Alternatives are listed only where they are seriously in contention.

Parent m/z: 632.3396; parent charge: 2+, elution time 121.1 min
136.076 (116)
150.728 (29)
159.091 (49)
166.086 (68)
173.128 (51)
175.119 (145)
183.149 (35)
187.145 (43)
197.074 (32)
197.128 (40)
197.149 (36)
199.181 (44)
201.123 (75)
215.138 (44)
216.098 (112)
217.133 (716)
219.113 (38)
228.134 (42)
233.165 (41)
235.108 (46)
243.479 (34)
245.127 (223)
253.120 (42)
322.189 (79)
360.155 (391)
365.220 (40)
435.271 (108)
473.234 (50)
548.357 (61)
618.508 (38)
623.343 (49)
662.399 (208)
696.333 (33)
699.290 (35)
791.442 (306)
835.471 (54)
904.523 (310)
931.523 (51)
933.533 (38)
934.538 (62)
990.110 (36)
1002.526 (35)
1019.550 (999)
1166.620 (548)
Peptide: PFDLENIIFR [almost certain, 99%]
PTMs: none; Formula: C60H90N14O16; Mass error: -1.0 ppm; Matched intensity: 76%; Bond coverage: 9 of 9; Precursor neutral mass: 1262.665 Da; Termini: one end was not made by the enzyme; Stretches of unproven order: none
Peak identities: 175.119: y1 +R, 322.189: y2 +F, 435.271: y3 +I, 548.357: y4 +I, 662.399: y5 +N, 791.442: y6 +E, 904.523: y7 +L, 1019.550: y8 +D, 1166.620: y9 +F, 245.127: b2 +PF, 360.155: b3 +D, 473.234: b4 +L, 1002.526: y8-NH3, 699.290: b6-NH3, 217.133: a2, 228.134: internal NI

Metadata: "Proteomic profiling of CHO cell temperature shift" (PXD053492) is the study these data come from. Source species: Cricetulus griseus. The study asks how lowering culture temperature changes the proteome of a monoclonal antibody-producing CHO-K1 cell line. Shake-flask cultures were grown at 37 °C, and after 48 h some flasks were shifted to 31 °C while the others stayed at 37 °C. Cells were sampled for label-free LC-MS/MS proteomics. Sample conditions: strain: CHO-K1 (monoclonal antibody producing); material: cells; medium: SFM-II; treatment: 37 °C (no shift). Protease: trypsin. Instrument: Orbitrap Eclipse, HCD.